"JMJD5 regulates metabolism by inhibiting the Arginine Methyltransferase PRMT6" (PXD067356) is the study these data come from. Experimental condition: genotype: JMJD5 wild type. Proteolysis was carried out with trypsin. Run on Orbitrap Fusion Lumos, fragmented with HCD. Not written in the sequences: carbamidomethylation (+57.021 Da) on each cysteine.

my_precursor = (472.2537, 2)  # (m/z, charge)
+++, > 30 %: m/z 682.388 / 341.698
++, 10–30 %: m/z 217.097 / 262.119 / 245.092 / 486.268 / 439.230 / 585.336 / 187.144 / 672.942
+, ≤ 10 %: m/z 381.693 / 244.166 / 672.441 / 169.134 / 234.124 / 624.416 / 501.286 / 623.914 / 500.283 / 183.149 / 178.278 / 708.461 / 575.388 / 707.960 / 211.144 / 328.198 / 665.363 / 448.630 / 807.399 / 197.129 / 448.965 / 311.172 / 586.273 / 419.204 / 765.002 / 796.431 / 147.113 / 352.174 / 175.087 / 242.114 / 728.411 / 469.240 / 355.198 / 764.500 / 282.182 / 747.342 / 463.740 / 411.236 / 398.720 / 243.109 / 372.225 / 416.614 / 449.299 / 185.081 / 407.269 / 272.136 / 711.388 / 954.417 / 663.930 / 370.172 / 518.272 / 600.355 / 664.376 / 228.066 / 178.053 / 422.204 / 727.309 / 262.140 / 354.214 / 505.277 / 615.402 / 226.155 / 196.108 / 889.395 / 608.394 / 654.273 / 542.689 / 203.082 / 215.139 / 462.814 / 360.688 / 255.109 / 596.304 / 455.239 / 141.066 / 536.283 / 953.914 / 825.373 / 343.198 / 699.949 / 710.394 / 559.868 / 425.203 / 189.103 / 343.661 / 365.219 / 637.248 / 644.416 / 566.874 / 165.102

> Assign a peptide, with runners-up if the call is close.
1. FNPVNQPK - 0.99

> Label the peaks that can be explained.
147.113 is y1, 244.166 is y2, 372.225 is y3, 486.268 is y4, 585.336 is y5, 682.388 is y6, 341.698 is y6 2+, 796.431 is y7, 398.720 is y7 2+, 262.119 is b2, 226.155 is y2-H2O, 354.214 is y3-H2O, 355.198 is y3-NH3, 469.240 is y4-NH3, 665.363 is y6-NH3, 245.092 is b2-NH3, 234.124 is a2, 463.740 is parent-NH3 2+, 169.134 is internal PV-CO, 197.129 is internal PV, 243.109 is internal NQ, 311.172 is internal NPV, 439.230 is internal PVNQ, 536.283 is internal PVNQP

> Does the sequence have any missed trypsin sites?
None were missed.

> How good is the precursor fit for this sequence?
The calculated m/z equals 472.2534; accordingly, the error equals +0.6 ppm.